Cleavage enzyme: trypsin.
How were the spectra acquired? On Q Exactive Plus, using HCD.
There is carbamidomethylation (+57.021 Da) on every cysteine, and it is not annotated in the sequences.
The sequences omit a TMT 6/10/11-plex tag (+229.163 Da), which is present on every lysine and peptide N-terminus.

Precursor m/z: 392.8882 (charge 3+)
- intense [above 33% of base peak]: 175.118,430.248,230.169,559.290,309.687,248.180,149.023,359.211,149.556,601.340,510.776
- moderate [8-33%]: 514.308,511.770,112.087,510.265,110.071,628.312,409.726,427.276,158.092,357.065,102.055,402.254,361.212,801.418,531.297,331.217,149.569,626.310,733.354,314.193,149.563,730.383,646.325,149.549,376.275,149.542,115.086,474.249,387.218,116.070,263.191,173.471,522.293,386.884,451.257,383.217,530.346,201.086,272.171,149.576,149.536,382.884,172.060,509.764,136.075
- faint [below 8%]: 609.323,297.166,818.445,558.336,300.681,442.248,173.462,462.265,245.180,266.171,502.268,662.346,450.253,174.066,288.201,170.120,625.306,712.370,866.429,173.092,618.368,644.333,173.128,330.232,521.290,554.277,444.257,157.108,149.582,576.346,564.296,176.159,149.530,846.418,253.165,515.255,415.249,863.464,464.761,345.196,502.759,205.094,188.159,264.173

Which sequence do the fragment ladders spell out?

For precursor m/z 392.8882 and charge 3+: neutral mass 1175.643 Da.

The y-ion series, read from the C-terminus, with a start of 19.018 (water plus a proton):
y1 175.118: +156.100 = R
y2 331.217: +156.099 = R
y 618.368: +287.151 = a gap (could be M + R, in either order)
y 818.445: +200.077 = a gap (could be A + E, in either order)
Last y -> MH+ (whole peptide): 358.21 = E with the terminal +229.16

b series from the N-terminal end, starting value H+ (1.007):
b1 359.211: +358.204 = E with the terminal +229.16
b2 430.248: +71.037 = A
b3 559.290: +129.042 = E
b4 646.325: +87.035 = S
b5 733.354: +87.029 = S
Step from the final b ion to the whole peptide (MH+ - H2O): 425.29 = an open gap

Across the two ladders, b 733.354 to the complement of y 331.217: 113.09 = L/I

Record: peptide EAESSLRR, matched; mass 1175.646 Da, calculated. The steps do not tell L from I, so the letters chosen there are not shown by the ladders.

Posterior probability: 99%
Assigned peaks: 175.12 y1, 430.25 b2, 230.17 tag ion, 559.29 b3, 309.69 y5 2+, 359.21 b1, 601.34 y5-NH3, 514.31 y4-NH3, 112.09 imm(R-NH3), 628.31 b4-H2O, 409.73 y7 2+, 427.28 y3-NH3, 158.09 y1-NH3, 102.06 imm(E), 402.25 a2, 801.42 y7-NH3, 531.30 a3, 331.22 y2, 733.35 b5, 314.19 y2-NH3, 730.38 y6-NH3, 646.33 b4, 387.22 p-H2O 3+ M+1, 386.88 p-H2O 3+, 201.09 internal-AE, 818.45 y7, 300.68 y5-H2O 2+, 266.17 y4 2+, 173.09 internal-AE-CO, 618.37 y5, 444.26 internal-SSLR, 157.11 y1-H2O